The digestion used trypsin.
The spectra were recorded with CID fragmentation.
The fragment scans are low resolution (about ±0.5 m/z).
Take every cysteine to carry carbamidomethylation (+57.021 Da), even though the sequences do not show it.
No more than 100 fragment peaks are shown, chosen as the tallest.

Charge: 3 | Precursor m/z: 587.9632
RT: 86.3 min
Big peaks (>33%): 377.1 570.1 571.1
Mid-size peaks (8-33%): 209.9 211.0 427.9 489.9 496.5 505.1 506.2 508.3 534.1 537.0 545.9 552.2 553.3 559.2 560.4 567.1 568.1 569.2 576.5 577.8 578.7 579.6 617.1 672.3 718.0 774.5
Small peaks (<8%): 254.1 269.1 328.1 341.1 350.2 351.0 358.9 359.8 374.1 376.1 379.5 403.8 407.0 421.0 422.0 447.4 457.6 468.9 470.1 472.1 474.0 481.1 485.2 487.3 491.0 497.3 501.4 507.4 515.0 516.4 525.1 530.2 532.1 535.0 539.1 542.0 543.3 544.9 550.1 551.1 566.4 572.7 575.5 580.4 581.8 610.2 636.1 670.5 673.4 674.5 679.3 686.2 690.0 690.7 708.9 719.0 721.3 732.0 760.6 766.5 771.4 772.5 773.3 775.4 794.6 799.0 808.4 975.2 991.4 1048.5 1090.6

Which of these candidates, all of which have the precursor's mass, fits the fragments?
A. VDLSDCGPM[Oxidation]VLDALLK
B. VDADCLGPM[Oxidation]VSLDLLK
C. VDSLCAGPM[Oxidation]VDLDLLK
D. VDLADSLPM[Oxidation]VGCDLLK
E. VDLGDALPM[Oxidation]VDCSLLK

Option A: VDLSDCGPM[Oxidation]VLDALLK.

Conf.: 0.99
Peaks accounted for: [(537.0, "y10(2+) or b10-H2O(2+)"), (672.3, "y6 or b6-H2O"), (774.5, "y14(2+)"), (508.3, "y9(2+)"), (545.9, "b10(2+)"), (496.5, "b9(2+)"), (617.1, "y11(2+)"), (559.2, "y5"), (718.0, "y13(2+)"), (771.4, "y7"), (530.2, "b5"), (1090.6, "b10"), (991.4, "b9"), (772.5, "y7+i"), (328.1, "b3")]